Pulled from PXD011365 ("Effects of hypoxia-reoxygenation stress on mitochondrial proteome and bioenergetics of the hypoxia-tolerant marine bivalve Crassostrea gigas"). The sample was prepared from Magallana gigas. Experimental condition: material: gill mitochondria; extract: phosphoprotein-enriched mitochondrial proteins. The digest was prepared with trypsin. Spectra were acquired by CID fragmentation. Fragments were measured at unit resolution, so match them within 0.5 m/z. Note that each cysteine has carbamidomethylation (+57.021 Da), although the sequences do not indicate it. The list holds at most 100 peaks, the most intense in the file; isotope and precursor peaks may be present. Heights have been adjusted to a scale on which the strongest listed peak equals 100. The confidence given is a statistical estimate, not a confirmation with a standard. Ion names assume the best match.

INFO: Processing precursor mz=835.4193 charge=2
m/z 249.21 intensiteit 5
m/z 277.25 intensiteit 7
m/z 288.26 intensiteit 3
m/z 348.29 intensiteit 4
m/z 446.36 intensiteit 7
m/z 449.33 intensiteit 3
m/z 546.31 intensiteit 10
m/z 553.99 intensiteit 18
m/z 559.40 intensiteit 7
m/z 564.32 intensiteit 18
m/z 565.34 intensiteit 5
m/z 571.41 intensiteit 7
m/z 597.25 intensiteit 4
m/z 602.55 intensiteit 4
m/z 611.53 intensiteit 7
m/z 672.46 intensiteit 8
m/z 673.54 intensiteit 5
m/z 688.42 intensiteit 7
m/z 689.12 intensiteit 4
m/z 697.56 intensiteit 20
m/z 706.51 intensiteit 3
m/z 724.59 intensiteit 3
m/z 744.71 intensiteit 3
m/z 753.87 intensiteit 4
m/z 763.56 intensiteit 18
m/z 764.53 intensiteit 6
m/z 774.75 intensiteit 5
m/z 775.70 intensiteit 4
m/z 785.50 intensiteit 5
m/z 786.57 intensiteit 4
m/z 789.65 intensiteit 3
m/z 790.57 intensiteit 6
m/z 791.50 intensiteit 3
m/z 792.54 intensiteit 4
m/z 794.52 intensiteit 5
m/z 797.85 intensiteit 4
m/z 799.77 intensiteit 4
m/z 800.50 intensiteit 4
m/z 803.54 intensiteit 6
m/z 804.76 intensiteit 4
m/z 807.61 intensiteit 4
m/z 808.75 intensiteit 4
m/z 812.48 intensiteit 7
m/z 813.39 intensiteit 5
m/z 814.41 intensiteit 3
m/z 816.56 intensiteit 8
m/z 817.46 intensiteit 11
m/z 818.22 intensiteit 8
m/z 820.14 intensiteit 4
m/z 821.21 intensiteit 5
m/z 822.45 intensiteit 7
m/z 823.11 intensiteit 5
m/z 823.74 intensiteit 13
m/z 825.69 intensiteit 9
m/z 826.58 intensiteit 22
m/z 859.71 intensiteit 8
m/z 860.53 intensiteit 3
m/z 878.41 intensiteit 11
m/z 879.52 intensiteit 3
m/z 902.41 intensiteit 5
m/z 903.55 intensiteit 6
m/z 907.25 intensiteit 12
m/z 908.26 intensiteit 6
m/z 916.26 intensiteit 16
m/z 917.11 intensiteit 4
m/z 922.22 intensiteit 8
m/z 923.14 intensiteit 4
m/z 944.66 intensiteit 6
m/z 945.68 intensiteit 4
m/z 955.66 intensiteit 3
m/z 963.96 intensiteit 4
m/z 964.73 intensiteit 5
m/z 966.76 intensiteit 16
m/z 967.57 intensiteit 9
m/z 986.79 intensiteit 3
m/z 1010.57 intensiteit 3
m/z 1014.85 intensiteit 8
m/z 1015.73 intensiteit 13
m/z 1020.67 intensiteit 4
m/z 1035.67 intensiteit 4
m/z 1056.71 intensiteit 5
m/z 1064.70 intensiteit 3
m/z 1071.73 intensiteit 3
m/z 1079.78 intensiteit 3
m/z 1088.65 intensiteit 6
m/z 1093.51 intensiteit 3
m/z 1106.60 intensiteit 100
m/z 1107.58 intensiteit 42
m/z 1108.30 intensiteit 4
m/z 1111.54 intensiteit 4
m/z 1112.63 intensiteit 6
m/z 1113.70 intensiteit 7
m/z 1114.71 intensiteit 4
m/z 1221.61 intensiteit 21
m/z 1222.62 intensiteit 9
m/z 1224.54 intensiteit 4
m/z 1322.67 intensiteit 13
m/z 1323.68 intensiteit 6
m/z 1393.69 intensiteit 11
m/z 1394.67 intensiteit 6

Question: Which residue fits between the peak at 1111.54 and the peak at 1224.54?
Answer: Gap of 113.00 observed, consistent with residue mass 113.08 for leucine or isoleucine (L/I).

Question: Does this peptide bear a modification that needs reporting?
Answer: None to report.

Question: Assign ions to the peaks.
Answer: y2 288.26, y4 446.36, y5 559.40, y6 706.51, y7 763.56, y8 878.41, y10 1106.60, y10++ 553.99, y11 1221.61, y12 1322.67, y13 1393.69, y13++ 697.56, b2 277.25, b3 348.29, b4 449.33, b5 564.32, b10 1111.54, b11 1224.54, y10-H2O 1088.65, b5-H2O 546.31, b10-H2O 1093.51, a2 249.21, precursor-H2O++ 826.58, b5 isotope 565.34, y7 isotope 764.53, y8 isotope 879.52, y10 isotope 1107.58, y11 isotope 1222.62, y12 isotope 1323.68, y13 isotope 1394.67

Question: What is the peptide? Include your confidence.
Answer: YLATDPMDGFLGTLR (prob. 99%)

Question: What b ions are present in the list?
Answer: b2, b3, b4, b5, b10 and b11.